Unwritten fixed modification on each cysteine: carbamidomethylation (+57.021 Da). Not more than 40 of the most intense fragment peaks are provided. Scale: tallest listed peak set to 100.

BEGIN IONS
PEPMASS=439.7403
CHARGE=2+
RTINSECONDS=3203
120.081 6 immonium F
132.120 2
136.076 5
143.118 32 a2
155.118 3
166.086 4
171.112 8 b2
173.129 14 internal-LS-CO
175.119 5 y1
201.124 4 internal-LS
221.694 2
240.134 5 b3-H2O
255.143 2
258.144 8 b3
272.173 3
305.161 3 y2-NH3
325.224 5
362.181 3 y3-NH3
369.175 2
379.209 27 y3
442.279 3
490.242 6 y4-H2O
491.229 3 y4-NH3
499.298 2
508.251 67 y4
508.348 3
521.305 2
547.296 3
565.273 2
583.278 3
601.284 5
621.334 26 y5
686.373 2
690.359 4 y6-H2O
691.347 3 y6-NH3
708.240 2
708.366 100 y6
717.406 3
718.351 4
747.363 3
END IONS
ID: GLSIEGFR
Reliability: high, 99%
Explained intensity: 84% | Bonds covered: 5 of 7 | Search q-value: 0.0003 | Taxon: Rattus norvegicus | Measured neutral mass: 877.466 Da | Residues whose order the peaks leave open: G1-L2, G6-F7

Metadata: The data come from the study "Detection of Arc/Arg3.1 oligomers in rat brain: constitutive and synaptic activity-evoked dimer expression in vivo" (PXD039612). The sample is from Rattus norvegicus. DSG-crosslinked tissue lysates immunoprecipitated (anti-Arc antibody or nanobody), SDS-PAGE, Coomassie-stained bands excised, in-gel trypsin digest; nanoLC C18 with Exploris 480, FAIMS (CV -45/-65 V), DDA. Digestion: trypsin. Acquisition: HCD on Orbitrap Exploris 480.